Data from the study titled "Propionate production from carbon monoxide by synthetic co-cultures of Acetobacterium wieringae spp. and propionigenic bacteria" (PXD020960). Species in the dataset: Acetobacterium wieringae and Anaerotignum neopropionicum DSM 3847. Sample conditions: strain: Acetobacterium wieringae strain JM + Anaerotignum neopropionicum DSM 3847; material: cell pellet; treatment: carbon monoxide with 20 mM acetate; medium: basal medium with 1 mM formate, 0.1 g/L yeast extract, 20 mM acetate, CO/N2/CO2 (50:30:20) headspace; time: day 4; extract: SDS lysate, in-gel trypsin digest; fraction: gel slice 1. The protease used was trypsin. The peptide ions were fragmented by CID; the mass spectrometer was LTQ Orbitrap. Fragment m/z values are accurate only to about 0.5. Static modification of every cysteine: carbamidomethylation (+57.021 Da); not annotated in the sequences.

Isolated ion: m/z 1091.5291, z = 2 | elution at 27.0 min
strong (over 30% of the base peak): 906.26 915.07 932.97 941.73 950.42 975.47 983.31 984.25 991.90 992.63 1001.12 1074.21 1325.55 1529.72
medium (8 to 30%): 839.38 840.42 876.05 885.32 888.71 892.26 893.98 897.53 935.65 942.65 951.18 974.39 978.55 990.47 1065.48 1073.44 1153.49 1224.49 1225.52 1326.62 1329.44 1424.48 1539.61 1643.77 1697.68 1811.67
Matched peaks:
b9-H2O: 839.38
b9-NH3 or y16-H2O^2+: 840.42
y17-H2O^2+: 897.53
y17^2+: 906.26
b18^2+: 915.07
b19^2+: 950.42
y9: 990.47
b20^2+: 1001.12
y10: 1153.49
y11: 1224.49
y11 isotope: 1225.52
y12: 1325.55
y12 isotope: 1326.62
b15: 1529.72
y14: 1539.61
b16: 1643.77
y16: 1697.68
Peptide candidates:
1) ITGVNGTDVTAYHSINNAATY: 0.99
Mods: none | Chemical formula: C94H144N26O34 | Theoretical neutral mass: 2181.0338 Da | Precursor error: +4.5 ppm | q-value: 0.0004